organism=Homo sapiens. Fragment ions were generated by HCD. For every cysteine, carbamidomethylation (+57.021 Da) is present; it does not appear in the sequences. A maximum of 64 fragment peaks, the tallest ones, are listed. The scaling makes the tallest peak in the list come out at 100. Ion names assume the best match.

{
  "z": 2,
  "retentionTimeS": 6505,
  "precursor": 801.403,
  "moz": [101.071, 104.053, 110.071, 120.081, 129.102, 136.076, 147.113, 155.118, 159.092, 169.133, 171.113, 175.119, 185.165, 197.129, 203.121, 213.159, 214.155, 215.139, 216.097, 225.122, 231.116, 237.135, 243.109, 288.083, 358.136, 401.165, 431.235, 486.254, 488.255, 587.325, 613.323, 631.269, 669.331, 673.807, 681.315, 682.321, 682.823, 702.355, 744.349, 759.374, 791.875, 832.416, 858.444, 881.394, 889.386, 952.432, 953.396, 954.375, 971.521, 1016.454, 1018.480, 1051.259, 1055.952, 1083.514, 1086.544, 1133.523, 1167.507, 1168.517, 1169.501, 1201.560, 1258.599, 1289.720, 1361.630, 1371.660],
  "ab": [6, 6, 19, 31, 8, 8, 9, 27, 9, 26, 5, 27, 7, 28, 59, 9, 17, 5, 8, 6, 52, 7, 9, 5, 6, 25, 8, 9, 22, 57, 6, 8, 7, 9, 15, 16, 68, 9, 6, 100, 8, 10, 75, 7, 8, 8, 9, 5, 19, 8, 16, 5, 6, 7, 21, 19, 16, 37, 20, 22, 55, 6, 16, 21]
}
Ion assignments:
* 101.071 = immonium Q
* 104.053 = immonium M
* 171.113 = internal-IG
* 175.119 = y1
* 185.165 = internal-IV-28
* 203.121 = a2
* 213.159 = internal-IV
* 231.116 = b2
* 288.083 = internal-GDD
* 401.165 = internal-IGDD
* 431.235 = y4
* 488.255 = y5
* 587.325 = y6
* 631.269 = b6
* 702.355 = y7
* 744.349 = b7
* 759.374 = y8
* 858.444 = y9
* 971.521 = y10
* 1086.544 = y11
* 1201.560 = y12
* 1258.599 = y13
* 1371.660 = y14
Suggested sequence: VMIGDDIVGDVGGAQR
Match probability: 0.99
Not ruled out: none
Mods: none | Molecular formula: C66H112N20O24S | Calculated monoisotopic mass: 1600.7879 Da | Explained intensity: 53% | Bond coverage: 12 of 15 | Protein's organism: Homo sapiens | Stretches of unproven order: V1-M2, G13-Q15